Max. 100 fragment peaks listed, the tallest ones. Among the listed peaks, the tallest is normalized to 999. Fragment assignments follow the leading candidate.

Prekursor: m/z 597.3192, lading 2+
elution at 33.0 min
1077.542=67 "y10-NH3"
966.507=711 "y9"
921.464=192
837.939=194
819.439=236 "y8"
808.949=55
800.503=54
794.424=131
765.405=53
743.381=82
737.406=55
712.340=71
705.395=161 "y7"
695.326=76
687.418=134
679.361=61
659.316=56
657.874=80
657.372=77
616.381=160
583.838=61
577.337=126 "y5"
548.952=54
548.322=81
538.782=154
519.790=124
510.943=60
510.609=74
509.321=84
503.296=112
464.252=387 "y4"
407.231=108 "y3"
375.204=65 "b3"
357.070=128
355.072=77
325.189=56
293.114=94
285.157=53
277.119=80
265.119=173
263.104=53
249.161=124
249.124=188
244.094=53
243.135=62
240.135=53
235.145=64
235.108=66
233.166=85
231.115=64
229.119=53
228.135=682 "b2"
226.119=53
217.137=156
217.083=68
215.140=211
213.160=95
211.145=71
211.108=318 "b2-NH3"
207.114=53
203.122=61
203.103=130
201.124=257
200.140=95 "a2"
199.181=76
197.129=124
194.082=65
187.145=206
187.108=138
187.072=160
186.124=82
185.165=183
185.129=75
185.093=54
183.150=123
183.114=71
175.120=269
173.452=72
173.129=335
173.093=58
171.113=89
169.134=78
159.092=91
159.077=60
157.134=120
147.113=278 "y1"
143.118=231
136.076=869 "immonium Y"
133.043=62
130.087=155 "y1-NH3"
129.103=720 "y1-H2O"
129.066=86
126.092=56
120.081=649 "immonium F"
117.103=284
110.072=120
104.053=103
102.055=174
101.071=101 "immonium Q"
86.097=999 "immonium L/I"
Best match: VQFNGAIGPYK
Est. probability: 0.99
Competing matches: -
Molecular formula: C56H84N14O15; Calculated monoisotopic mass: 1192.6241 Da; Precursor error: -0.2 ppm; Intensity explained: 44%; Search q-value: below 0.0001; Precursor neutral mass: 1192.624 Da; Stretches of unproven order: V1-Q2, G5-A6, P9-Y10

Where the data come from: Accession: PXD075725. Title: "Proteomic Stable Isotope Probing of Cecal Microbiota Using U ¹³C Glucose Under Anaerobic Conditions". Proteins were digested with trypsin. Measured on Orbitrap Fusion Lumos (HCD).